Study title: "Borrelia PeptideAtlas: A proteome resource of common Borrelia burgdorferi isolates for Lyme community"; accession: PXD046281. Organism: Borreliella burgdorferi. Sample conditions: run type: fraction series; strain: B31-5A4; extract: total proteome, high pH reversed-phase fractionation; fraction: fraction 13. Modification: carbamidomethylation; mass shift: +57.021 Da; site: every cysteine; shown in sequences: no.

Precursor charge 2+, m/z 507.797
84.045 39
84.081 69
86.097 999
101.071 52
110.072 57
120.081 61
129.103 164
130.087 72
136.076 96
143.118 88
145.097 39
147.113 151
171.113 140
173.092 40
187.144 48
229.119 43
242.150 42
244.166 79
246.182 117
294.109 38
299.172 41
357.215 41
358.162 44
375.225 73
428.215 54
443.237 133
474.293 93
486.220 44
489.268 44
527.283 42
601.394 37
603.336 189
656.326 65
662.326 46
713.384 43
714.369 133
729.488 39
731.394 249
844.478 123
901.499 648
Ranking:
#1 IGLN(deam)VGDVVK (very strong, 99%)
PTMs: deamidation on N4
Calculated monoisotopic mass: 1013.5757 Da
Bond coverage: 5 of 9
Neutral mass: 1013.579 Da
Annotated peaks: 84.08 -> imm K-NH3, 86.10 -> imm L/I, 129.10 -> y1-H2O+, 130.09 -> y1-NH3+, 143.12 -> a2+, 147.11 -> y1+, 171.11 -> b2+, 229.12 -> internal LN(deam), 246.18 -> y2+, 713.38 -> y7-H2O+, 714.37 -> y7-NH3+, 731.39 -> y7+, 844.48 -> y8+, 901.50 -> y9+